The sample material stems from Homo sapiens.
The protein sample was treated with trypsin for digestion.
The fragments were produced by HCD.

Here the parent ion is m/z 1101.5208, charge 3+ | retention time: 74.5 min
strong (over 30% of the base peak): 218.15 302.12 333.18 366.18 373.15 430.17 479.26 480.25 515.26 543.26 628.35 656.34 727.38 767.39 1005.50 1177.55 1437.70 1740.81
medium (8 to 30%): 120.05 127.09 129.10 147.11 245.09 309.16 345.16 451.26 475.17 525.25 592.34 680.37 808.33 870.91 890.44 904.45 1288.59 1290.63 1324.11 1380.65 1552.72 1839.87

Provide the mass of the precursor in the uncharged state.
3301.541 Da, obtained as 3 × (m/z − 1.00728).

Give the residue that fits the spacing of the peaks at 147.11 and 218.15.
Peak-to-peak difference 71.04; matches alanine (A), residue mass 71.04.

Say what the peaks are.
y1	147.11
y2	218.15
y3	333.18
y4	480.25
y6	680.37
y7	767.39
y8	904.45
y9	1005.50
y11	1177.55
y12	1290.63
y13	1437.70
y14	1552.72
y16	1740.81
y16++	870.91
y17	1839.87
y23++	1288.59
y24++	1324.11
y25++	1380.65
b3	302.12
b4	373.15
b5	430.17
b6	543.26
b7	656.34
b8	727.38
b9	890.44
y1-H2O	129.10
b4-CH4SO	309.16
b5-CH4SO	366.18
b6-CH4SO	479.26
b6-H2O	525.25
b7-CH4SO	592.34
a2	127.09
a4	345.16
a6	515.26
a7	628.35
PM[Oxidation] internal	245.09
TEDE internal	475.17

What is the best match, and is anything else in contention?
GPM[Oxidation]AGILAYTEDEVVSTDFLGDTHSSIFDAK, probability 0.99

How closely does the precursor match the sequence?
m/z (calc) = 1101.5185; error = +2.1 ppm.

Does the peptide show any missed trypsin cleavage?
Missed sites: 0.